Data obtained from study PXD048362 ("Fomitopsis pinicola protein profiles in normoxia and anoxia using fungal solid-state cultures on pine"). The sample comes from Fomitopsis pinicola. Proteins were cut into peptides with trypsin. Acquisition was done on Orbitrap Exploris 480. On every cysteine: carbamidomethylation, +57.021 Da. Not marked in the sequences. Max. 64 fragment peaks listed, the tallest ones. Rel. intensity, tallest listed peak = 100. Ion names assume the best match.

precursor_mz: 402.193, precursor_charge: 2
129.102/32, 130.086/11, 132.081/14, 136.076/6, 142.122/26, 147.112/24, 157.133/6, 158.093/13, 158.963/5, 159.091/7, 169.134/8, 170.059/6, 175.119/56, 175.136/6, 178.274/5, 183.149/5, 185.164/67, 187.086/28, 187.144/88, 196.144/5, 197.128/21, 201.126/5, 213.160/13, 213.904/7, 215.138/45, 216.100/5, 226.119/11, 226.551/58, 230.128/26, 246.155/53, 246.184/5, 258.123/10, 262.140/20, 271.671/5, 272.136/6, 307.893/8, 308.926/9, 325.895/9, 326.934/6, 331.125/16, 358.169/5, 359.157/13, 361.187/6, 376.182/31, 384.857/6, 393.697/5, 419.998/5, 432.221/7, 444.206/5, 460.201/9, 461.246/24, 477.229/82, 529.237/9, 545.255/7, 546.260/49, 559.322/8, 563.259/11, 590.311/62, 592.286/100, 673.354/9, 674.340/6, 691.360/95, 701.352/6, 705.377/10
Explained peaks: 175.119 y1 +R, 246.155 y2 +A, 361.187 y3 +D, 432.221 y4 +A, 546.260 y5 +N, 258.123 b2 +AW, 158.093 y1-NH3, 529.237 y5-NH3, 230.128 a2, 159.091 imm W
Peptide: AWNADAR
Confidence in the match: very high, 98%
Other contenders: none
Modifications: none; Molecular formula: C34H50N12O11; Intensity explained: 18%; Order not shown by the fragments: A1-W2